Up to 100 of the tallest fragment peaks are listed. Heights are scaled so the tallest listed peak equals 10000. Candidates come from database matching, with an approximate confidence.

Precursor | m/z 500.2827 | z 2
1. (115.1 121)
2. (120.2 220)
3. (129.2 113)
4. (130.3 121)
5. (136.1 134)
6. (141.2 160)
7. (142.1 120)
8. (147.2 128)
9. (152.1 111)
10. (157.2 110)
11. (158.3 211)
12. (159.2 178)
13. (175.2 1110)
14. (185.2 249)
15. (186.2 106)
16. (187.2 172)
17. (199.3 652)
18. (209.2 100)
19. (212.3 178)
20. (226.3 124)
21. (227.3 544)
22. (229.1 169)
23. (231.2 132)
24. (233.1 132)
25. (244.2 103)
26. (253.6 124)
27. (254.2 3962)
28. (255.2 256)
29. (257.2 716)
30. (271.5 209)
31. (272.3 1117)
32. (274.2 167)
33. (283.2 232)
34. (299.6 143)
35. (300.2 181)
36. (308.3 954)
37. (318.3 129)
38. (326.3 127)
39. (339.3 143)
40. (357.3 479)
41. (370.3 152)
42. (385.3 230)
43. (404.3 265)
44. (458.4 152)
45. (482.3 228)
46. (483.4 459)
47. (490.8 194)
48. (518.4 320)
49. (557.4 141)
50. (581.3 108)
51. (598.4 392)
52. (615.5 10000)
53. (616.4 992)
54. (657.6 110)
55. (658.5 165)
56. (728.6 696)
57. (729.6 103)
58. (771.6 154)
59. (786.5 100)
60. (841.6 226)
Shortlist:
1. GTLIPNASAR | high
Formula: C42H74N14O14
Monoisotopic mass: 998.5509 Da
Share of listed intensity explained: 72%
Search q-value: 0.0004
Source protein: Probable ABC transporter-binding protein DR_1571 (DR_1571, Q9RU24)
Protein positions: 297-306
Precursor neutral mass: 998.551 Da
Order not fixed by the main ion series: G1-T2, A7-A9
Labelled peaks: 175.2 (y1+), 404.3 (y4+), 518.4 (y5+), 615.5 (y6+), 308.3 (y6++), 728.6 (y7+), 841.6 (y8+), 272.3 (b3+), 385.3 (b4+), 482.3 (b5+), 158.3 (y1-NH3+), 598.4 (y6-NH3+), 254.2 (b3-H2O+), 357.3 (a4+), 616.4 (y6+ iso1), 729.6 (y7+ iso1)

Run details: Digested with trypsin. Acquired with HCD fragmentation. Expect fragment mass errors of up to 0.5 m/z.